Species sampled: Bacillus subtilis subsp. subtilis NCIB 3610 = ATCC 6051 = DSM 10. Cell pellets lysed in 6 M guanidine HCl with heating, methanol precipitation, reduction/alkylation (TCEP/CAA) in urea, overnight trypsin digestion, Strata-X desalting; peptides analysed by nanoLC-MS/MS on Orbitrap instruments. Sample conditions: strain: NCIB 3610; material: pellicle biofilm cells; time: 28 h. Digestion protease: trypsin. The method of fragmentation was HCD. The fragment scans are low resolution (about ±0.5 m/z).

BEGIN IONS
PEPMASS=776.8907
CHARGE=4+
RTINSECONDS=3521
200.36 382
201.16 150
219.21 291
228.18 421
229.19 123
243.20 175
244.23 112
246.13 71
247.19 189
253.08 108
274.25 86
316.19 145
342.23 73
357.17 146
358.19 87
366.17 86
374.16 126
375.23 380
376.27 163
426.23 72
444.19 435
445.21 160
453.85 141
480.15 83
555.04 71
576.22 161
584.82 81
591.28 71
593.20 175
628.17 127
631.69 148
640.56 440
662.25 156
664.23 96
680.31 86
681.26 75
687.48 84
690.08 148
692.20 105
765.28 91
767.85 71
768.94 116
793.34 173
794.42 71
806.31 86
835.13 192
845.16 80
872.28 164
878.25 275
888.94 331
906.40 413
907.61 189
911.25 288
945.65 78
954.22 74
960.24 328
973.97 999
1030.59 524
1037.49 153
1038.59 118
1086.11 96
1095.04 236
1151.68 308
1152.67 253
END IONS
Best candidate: NLFVESLNEIGLSC[Carbamidomethyl]HHPGGAFYAFPSIK (confident, 99%)
PTMs: carbamidomethylation on C14
Bonds covered: 9 of 27
Protein's organism: Bacillus subtilis
Stretches of unproven order: N1-L2, V4-L7, E9-I10, G11-S13, H15-A23, P25-K28
Labelled peaks: 973.97 -> y18++; 444.19 -> y4; 228.18 -> b2; 200.36 -> a2; 375.23 -> b3; 960.24 -> y26+++; 1151.68 -> y21++; 1095.04 -> y20++; 243.20 -> y2-NH3; 445.21 -> y4 13C; 357.17 -> b3-H2O; 765.28 -> y14++; 845.16 -> y15++; 426.23 -> y4-H2O; 591.28 -> y5